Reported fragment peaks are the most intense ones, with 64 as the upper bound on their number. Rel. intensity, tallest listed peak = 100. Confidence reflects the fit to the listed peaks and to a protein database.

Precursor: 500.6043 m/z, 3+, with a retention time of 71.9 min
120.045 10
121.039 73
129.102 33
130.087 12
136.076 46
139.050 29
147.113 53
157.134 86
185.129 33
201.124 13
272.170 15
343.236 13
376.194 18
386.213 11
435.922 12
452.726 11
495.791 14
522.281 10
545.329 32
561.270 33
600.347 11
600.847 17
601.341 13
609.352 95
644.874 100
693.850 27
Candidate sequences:
#1 LAQVVREPPS[Phospho]PVK	99%
PTMs: phosphorylation on S10; Calculated monoisotopic mass: 1498.7909 Da; Explained intensity: 57%; Bonds covered: 4 of 12; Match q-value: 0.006; Protein match: cGMP-dependent protein kinase egl-4 (egl-4, O76360); Measured neutral mass: 1498.791 Da
Ion assignments:
147.113  y1
343.236  y3
185.129  b2
495.791  b9++
129.102  y1-H2O
130.087  y1-NH3
545.329  y10-H3PO4++
609.352  y11-H3PO4++
644.874  y12-H3PO4++
157.134  a2

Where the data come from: Biological source: Caenorhabditis elegans. The peptides result from digestion with trypsin. Acquisition details: instrument Q Exactive HF, fragmentation HCD.